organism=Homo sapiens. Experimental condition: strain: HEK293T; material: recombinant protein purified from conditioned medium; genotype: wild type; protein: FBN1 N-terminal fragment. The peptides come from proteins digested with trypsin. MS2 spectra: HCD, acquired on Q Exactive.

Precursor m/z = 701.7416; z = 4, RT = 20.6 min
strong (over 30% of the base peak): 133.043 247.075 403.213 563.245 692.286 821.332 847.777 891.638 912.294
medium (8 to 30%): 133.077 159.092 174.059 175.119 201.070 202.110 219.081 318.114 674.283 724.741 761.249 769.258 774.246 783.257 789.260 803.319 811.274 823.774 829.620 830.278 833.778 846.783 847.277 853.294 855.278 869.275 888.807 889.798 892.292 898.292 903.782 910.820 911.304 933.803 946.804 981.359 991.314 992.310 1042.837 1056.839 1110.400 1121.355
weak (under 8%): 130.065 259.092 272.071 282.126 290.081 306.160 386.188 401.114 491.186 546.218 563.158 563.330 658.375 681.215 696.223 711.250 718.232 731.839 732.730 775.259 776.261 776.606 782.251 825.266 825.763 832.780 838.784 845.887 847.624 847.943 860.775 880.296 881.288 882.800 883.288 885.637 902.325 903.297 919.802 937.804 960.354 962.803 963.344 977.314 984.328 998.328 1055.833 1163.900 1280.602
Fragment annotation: [(133.043, "imm(C(cam))"), (159.092, "imm(W)"), (175.119, "y(1)"), (202.110, "y(3)(2+)"), (219.081, "a(2)"), (247.075, "b(2)"), (259.092, "EE internal"), (272.071, "EC(cam)-H2O internal"), (282.126, "y(4)(2+)"), (290.081, "EC(cam) internal"), (306.160, "y(2)"), (318.114, "b(3)"), (386.188, "y(3)-NH3"), (403.213, "y(3)"), (491.186, "y(7)(2+)"), (546.218, "y(4)-NH3"), (563.245, "y(4)"), (674.283, "y(5)-H2O"), (681.215, "y(10)-NH3(2+)"), (692.286, "y(5)"), (718.232, "y(11)(2+)"), (803.319, "y(6)-H2O"), (811.274, "y(12)(2+)"), (821.332, "y(6)"), (846.783, "y(13)(2+)"), (910.820, "y(15)(2+)"), (960.354, "y(16)(2+)"), (963.344, "y(7)-H2O"), (981.359, "y(7)"), (1110.400, "y(8)"), (1163.900, "y(19)(2+)")]
Candidates, best first:
1. MDAC(cam)C(cam)C(cam)SVGAAWGTEEC(cam)EEC(cam)PMR + a calcium ion in place of two protons (+37.947 Da) (site open) [0.90]
Source protein: Fibrillin-1 (FBN1, P35555)
Position in protein: 977-999
Protein's organism: Homo sapiens